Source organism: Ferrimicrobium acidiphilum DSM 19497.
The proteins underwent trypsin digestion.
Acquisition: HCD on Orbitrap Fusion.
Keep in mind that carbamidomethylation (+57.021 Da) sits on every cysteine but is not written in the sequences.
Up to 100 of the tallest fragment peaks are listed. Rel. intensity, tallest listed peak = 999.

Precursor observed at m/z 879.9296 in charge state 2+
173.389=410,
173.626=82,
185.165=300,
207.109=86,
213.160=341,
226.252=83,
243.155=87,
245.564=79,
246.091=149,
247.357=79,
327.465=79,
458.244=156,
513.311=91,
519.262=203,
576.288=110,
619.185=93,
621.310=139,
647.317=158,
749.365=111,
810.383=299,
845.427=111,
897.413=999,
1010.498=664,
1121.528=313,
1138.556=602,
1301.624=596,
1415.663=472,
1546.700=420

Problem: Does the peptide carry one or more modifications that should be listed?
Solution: The answer is no.

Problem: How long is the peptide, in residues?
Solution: 14 residues in total.

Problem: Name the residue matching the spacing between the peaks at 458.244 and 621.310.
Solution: Observed 163.066, residue mass 163.063, matched to tyrosine (Y).

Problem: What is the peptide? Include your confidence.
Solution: LVMNYQLSYQDWAK
Assignment confidence: 99%

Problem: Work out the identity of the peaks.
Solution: 897.413: y7; 1010.498: y8; 1138.556: y9; 1301.624: y10; 1415.663: y11; 1546.700: y12; 213.160: b2; 1121.528: y9-NH3; 185.165: a2; 810.383: y6; 519.262: y4; 647.317: y5; 458.244: b4; 246.091: internal-MN; 621.310: b5; 749.365: b6; 845.427: b7-NH3

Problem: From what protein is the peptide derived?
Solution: cysteine-S-conjugate beta-lyase (patB, A0A0D8FX10), residues 67 to 80.